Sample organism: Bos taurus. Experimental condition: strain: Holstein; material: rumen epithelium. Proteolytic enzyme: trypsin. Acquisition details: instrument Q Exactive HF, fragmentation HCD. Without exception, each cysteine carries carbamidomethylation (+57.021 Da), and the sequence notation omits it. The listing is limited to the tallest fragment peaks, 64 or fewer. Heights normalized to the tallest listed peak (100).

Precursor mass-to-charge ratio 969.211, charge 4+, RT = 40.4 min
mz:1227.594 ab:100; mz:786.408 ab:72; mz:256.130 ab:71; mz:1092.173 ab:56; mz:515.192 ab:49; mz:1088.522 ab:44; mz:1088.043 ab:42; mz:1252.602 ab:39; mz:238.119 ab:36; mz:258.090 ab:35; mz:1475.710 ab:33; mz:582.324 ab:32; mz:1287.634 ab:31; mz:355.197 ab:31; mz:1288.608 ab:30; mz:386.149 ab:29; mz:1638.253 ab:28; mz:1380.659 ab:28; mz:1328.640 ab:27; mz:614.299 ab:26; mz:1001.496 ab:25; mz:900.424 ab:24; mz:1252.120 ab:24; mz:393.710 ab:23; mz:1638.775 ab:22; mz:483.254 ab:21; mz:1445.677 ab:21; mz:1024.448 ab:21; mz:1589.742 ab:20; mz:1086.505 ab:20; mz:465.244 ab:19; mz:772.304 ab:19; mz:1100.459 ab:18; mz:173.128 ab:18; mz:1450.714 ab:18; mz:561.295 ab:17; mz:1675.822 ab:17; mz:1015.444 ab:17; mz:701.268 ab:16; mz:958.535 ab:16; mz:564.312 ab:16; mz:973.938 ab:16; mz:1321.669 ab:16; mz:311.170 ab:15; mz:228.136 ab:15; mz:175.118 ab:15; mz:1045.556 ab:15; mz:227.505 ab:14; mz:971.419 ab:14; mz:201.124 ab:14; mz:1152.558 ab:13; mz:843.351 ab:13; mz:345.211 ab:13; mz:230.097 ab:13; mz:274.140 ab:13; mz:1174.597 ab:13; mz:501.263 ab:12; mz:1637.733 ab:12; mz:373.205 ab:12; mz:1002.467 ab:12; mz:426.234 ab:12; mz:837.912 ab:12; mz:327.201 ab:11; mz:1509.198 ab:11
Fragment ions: 173.128 internal-TV-CO; 175.118 y1; 201.124 internal-TV; 230.097 internal-PC-CO; 256.130 b3-H2O; 258.090 internal-PC; 274.140 b3; 327.201 internal-VAGV; 345.211 a4; 355.197 b4-H2O; 373.205 b4; 386.149 internal-PCQ; 393.710 y7^2; 426.234 b5-H2O; 483.254 b6-H2O; 501.263 b6; 515.192 internal-PCQE; 561.295 y5; 582.324 b7-H2O; 614.299 y11^2; 701.268 internal-PCQEW; 772.304 internal-PCQEWA; 786.408 y7; 1001.496 y9; 1088.043 y19^2; 1092.173 y28^3; 1152.558 y20^2; 1227.594 y11; 1252.120 y22^2; 1287.634 y23^2; 1328.640 y12; 1380.659 y24^2; 1475.710 y13; 1509.198 y26^2; 1637.733 y28^2; 1675.822 y15
Candidate peptides:
1) ATTVAGVPCQEWAAQEPHQHSIFTPETNPQSGLER (near certain)
Formula: C167H253N49O56S
Monoisotopic mass: 3872.8176 Da
Bond coverage: 18 of 34
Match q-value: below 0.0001
From protein: Plasminogen (PLG, P06868)
Residues: 498-532
Precursor neutral mass: 3872.815 Da